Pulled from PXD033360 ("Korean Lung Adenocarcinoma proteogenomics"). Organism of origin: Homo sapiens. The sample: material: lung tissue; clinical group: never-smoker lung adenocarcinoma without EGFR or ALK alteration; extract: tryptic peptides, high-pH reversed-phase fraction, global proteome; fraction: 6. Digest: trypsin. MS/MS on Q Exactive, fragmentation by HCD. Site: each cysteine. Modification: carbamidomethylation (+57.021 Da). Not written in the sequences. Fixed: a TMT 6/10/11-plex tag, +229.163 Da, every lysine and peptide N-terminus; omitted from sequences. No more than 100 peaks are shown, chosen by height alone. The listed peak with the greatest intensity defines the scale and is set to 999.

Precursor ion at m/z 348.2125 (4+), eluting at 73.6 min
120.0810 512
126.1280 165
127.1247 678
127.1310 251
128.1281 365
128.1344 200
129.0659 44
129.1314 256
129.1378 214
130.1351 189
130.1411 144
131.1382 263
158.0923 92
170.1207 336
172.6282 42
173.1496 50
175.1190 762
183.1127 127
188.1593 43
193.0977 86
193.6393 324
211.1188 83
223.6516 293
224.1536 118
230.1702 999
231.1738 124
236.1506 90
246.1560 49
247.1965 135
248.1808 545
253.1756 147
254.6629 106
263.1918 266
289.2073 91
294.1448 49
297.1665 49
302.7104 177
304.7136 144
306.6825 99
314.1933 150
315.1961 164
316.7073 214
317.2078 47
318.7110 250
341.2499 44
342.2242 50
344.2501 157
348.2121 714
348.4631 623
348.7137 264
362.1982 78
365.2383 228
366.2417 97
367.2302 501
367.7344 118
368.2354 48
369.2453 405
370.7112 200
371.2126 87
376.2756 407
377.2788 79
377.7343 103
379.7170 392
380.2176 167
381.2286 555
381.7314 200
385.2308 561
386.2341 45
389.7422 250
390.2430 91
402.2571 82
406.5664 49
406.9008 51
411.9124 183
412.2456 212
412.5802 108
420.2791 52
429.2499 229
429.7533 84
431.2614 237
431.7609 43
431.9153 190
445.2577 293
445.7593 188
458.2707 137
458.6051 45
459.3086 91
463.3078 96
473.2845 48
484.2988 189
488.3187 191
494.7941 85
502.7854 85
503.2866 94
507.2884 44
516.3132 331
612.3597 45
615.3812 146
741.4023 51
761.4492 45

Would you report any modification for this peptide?
Nope.

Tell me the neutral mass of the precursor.
In daltons, 1388.821, from (m/z − 1.00728) × 4.

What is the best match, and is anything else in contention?
RFVEQVARR, probability 0.99

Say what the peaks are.
120.0810 immonium F; 126.1280 tag reporter; 127.1247 tag reporter; 127.1310 tag reporter; 128.1281 tag reporter; 128.1344 tag reporter; 129.1314 tag reporter; 129.1378 tag reporter; 130.1351 tag reporter; 130.1411 tag reporter; 131.1382 tag reporter; 158.0923 y1-NH3; 175.1190 y1; 193.6393 b1²⁺; 230.1702 cleaved tag; 231.1738 cleaved tag 13C; 306.6825 y5-NH3²⁺; 314.1933 y2-NH3; 315.1961 y5²⁺; 316.7073 b3²⁺; 317.2078 b3²⁺ 13C; 348.2121 p⁴⁺; 348.4631 p⁴⁺ 13C; 348.7137 p⁴⁺ 13C2; 370.7112 y6-H2O²⁺; 371.2126 y6-H2O²⁺ 13C; 379.7170 y6²⁺; 380.2176 y6²⁺ 13C; 381.2286 b4²⁺; 381.7314 b4²⁺ 13C; 385.2308 y3-NH3; 386.2341 y3-NH3 13C; 402.2571 y3; 429.2499 y7²⁺; 429.7533 y7²⁺ 13C; 445.2577 b5²⁺; 445.7593 b5²⁺ 13C; 484.2988 y4-NH3; 494.7941 b6²⁺; 502.7854 y8²⁺; 503.2866 y8²⁺ 13C; 516.3132 b2-NH3; 612.3597 y5-NH3; 615.3812 b3-NH3; 741.4023 y6-NH3; 761.4492 b4

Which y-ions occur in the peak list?
y1, y3, y5, y6, y7 and y8.